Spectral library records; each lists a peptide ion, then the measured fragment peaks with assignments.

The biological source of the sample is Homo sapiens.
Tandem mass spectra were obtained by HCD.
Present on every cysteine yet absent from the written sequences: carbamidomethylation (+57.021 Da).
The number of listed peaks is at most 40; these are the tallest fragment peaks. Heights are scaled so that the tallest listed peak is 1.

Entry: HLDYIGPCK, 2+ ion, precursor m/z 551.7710
(83.061) 0.03
(84.081) 0.04 = immonium K-NH3
(86.097) 0.39 = immonium L/I
(104.053) 0.04
(110.071) 1.00 = immonium H
(120.081) 0.14
(129.102) 0.13 = y1-H2O
(136.076) 0.11 = immonium Y
(138.067) 0.06
(147.113) 0.12 = y1
(155.082) 0.04 = GP internal
(175.119) 0.04
(178.134) 0.05
(187.145) 0.04
(207.113) 0.06
(223.155) 0.41 = a2
(250.186) 0.06
(251.150) 0.36 = b2
(252.176) 0.03
(258.090) 0.03 = PC internal
(307.143) 0.05 = y2
(310.175) 0.03
(339.200) 0.04
(348.163) 0.03 = b3-H2O
(366.178) 0.10 = b3
(404.195) 0.20 = y3
(461.217) 0.38 = y4
(529.237) 0.05 = b4
(574.302) 0.07 = y5
(613.304) 0.12
(642.322) 0.05 = b5
(661.091) 0.03
(667.901) 0.04
(668.399) 0.17
(699.341) 0.12 = b6
(737.370) 0.07 = y6
(738.383) 0.05
(852.394) 0.28 = y7
(965.482) 0.23 = y8
(966.466) 0.04
Conf.: 0.99

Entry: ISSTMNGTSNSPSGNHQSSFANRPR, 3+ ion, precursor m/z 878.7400
(173.129) 0.11 = a2
(201.124) 0.23 = b2
(265.874) 0.06
(270.145) 0.09 = b3-H2O
(272.173) 0.08 = y2
(371.194) 0.22 = b4-H2O
(389.150) 0.09
(407.159) 0.07 = SSTM internal
(429.205) 0.09
(463.773) 0.05
(600.306) 0.11 = y10^2
(651.278) 0.10
(699.996) 0.11
(744.008) 0.08
(777.878) 0.45 = y14^2
(806.703) 0.08
(812.025) 0.09
(812.915) 0.07
(821.401) 0.29 = y15^2
(841.384) 0.08
(866.751) 0.07
(873.085) 0.12
(873.401) 0.12
(921.933) 0.74 = y17^2
(972.457) 0.27 = y18^2
(992.455) 0.12 = y19-NH3^2
(1000.971) 0.99 = y19^2
(1048.981) 0.11 = y20-H2O^2
(1049.482) 0.26 = y20-NH3^2
(1057.998) 1.00 = y20^2
(1123.513) 0.52 = y21^2
(1174.048) 0.24 = y22^2
(1174.528) 0.12
(1217.549) 0.35 = y23^2
(1223.495) 0.07
(1253.022) 0.08
(1261.071) 0.33 = y24^2
(1301.544) 0.25
(1468.791) 0.08
(2666.339) 0.08
Conf.: 0.99